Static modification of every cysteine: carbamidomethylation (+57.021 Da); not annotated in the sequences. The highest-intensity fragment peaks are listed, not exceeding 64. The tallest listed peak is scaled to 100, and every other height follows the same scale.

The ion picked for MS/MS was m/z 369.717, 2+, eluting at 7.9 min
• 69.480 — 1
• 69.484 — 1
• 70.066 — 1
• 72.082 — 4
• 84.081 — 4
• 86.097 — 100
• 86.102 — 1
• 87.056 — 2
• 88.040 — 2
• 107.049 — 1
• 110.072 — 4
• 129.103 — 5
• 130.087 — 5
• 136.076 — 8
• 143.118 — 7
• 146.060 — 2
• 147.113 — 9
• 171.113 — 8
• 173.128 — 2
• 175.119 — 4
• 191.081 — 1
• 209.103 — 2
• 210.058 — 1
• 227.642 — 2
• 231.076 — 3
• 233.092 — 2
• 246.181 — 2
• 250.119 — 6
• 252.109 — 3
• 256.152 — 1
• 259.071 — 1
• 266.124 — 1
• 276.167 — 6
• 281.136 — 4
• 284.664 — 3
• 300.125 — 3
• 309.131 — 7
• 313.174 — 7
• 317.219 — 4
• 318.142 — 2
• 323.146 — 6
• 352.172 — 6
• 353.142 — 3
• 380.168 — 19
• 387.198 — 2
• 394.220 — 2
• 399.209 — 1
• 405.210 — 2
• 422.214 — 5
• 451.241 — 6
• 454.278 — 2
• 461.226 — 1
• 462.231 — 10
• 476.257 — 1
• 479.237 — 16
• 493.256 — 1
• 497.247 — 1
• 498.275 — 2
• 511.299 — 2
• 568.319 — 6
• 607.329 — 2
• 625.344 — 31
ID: LGGGHAVK
Posterior probability: 0.99
Intensity explained: 65% | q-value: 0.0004 | Neutral mass: 737.419 Da
Fragment ions: 72.082 imm V, 84.081 imm K-NH3, 86.097 imm L/I, 110.072 imm H, 129.103 y1-H2O, 130.087 y1-NH3, 143.118 a2, 147.113 y1, 171.113 b2, 209.103 internal-HA, 227.642 y4(2+), 246.181 y2, 252.109 internal-GGH, 256.152 y5(2+), 266.124 internal-GHA, 284.664 y6(2+), 309.131 internal-GGGH, 313.174 y7(2+), 317.219 y3, 323.146 internal-GGHA, 394.220 a5, 422.214 b5, 454.278 y4, 493.256 b6, 511.299 y5, 568.319 y6, 625.344 y7

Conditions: The study covers Caenorhabditis elegans and Homo sapiens. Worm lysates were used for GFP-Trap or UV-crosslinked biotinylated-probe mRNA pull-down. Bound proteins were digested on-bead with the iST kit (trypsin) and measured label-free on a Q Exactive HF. Digested with trypsin. Acquired on Q Exactive HF with HCD.